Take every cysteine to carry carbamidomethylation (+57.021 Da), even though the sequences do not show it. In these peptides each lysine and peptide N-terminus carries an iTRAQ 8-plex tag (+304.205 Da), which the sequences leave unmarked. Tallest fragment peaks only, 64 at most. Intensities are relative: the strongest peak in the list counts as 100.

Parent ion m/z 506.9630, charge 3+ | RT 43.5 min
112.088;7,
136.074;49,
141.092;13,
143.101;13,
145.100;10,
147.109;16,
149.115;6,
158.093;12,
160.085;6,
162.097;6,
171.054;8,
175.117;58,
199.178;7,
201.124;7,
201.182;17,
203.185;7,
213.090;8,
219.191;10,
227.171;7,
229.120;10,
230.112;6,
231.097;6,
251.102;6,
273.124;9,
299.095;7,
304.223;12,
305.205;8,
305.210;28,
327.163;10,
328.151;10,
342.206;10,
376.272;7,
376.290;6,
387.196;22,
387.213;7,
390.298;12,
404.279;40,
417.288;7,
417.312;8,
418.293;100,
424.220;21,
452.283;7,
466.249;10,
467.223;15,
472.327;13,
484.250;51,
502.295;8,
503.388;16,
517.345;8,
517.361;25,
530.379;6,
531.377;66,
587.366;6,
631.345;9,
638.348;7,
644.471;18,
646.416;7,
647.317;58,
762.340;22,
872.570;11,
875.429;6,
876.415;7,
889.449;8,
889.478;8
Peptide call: LLLLDYPPDR
Chance of being right: 99%
PTMs: only the fixed ones; Molecular formula: C64[13C]7H115N16[15N]O19; Theoretical neutral mass: 1517.8760 Da; Error: -5.8 ppm; Explained intensity: 56%; Backbone bonds with an ion: 8 of 9; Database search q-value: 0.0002; From protein: Multifunctional procollagen lysine hydroxylase and glycosyltransferase LH3 (Plod3, Q9R0E1); Location: 321-330; Protein's organism: Mus musculus; Measured neutral mass: 1517.867 Da; Order not shown by the fragments: P8-D9
Peak annotations:
- b1, 418.293
- b2, 531.377
- y1, 175.117
- y5, 647.317
- y4, 484.250
- imm Y, 136.074
- cleaved tag, 305.210
- y3, 387.196
- y6, 762.340
- b3, 644.471
- a2, 503.388
- y4-NH3, 467.223
- a1, 390.298
- y1-NH3, 158.093
- b5, 872.570
- y4-H2O, 466.249
- y2-NH3, 273.124
- y7, 875.429

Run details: Sample species: Mus musculus. Sample conditions: material: cultured fibroblast cells; time: 24 h treatment; medium: DMEM with 10% fetal bovine serum; mixed in run: normal NIH-3T3 and Ras-transformed NIH-3T3 cells treated with vehicle (DMSO), geldanamycin, PU-H71 or pochoxime A. Proteolysis was carried out with trypsin. The data come from TripleTOF 5600.